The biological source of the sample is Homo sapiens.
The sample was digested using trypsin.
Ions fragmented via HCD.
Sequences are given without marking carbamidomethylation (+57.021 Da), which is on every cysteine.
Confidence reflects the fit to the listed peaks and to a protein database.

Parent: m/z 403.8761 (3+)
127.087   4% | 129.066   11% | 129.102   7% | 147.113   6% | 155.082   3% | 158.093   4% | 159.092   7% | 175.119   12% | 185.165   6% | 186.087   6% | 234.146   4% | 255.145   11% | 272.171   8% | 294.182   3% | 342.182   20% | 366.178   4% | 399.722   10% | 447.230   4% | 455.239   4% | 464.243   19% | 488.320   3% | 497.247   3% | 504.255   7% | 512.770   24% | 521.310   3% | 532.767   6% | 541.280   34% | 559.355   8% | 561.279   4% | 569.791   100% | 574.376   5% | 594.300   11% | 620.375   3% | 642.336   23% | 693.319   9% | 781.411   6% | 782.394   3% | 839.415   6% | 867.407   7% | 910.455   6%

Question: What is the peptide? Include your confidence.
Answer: {"AGGPERPSWPR": 0.99}

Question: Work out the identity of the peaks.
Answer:
127.087,int. GP-CO
129.066,b_2
155.082,int. GP
158.093,a_3
159.092,Imm-W
175.119,y_1
186.087,b_3
255.145,y_2-NH3
272.171,y_2
342.182,y_8^3
399.722,y_6^2
455.239,y_7-H2O^2
464.243,y_7^2
504.255,y_8-NH3^2
512.770,y_8^2
532.767,y_9-NH3^2
541.280,y_9^2
561.279,y_10-NH3^2
569.791,y_10^2
642.336,y_5
781.411,y_6-NH3
910.455,y_7-NH3